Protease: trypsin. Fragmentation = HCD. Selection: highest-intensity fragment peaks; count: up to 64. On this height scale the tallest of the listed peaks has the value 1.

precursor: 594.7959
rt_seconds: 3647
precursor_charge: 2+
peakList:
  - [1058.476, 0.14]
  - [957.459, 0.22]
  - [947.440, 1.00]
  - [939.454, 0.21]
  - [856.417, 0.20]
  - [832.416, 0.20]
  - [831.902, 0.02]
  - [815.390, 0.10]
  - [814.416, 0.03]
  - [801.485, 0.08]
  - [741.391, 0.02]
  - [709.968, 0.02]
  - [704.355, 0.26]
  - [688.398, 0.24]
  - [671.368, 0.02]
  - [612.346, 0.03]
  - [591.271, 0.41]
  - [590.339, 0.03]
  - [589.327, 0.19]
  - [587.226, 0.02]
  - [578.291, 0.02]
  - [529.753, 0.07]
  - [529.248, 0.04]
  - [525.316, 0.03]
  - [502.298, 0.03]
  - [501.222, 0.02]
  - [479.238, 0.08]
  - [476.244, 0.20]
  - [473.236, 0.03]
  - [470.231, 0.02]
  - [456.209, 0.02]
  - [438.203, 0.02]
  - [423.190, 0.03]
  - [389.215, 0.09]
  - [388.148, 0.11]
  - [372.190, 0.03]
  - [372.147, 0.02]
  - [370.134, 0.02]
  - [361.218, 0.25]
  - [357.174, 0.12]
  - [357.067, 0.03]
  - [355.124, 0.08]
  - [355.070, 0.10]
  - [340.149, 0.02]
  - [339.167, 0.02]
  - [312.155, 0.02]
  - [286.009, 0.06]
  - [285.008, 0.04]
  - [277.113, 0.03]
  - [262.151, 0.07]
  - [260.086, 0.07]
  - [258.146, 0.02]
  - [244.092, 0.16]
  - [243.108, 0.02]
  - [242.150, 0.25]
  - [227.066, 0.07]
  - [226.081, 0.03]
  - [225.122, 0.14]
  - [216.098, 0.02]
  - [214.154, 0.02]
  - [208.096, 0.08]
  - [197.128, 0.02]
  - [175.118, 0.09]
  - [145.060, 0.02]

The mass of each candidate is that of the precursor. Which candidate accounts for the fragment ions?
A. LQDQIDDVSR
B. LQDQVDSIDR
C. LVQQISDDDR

The answer is A.

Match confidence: fairly high
Could also be: LQDQLDDVSR [very low]
Ion assignments, taking the likeliest candidate: y8 = 947.440, y5 = 591.271, y6 = 704.355, y3 = 361.218, b2 = 242.150, y4 = 476.244, y7 = 832.416, QD internal = 244.092, b2-NH3 = 225.122, y9-NH3 = 1058.476, b3 = 357.174, y7-NH3 = 815.390, y1 = 175.118, y2 = 262.151, y9-H2O²⁺ = 529.248, a2 = 214.154, b3-NH3 = 340.149, b3-H2O = 339.167, QD-CO internal = 216.098